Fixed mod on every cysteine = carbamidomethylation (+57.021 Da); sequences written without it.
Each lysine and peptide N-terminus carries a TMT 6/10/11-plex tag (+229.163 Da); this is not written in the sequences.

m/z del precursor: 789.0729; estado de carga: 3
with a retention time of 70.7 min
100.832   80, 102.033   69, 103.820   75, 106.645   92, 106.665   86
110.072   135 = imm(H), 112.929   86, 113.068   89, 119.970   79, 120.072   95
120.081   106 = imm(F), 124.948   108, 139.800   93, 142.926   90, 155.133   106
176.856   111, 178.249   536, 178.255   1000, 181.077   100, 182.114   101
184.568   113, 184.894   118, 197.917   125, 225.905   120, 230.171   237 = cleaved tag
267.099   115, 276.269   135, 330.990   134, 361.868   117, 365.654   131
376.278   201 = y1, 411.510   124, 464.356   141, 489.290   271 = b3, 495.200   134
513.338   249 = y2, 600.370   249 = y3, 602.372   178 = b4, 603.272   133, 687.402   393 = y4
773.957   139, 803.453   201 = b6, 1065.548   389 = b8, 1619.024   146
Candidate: TSALSNFDVEM(ox)THSSHK [fairly confident, 90%]; alternatively TSALSNFDVEMTH(ox)SSHK [doubtful, 5%]
The fragments leave the site open.
Modifications: oxidation on M11
Explained intensity: 35%
Bond coverage: 8 of 16
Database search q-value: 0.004
Termini: one end was not made by the enzyme

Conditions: Biological source: Desulfitobacterium hafniense DCB-2. Sample conditions: strain: DCB-2; material: cells; extract: OFF-Gel peptide fraction; fraction: 08. Cleavage enzyme: trypsin. Measured on Orbitrap Fusion Lumos (HCD).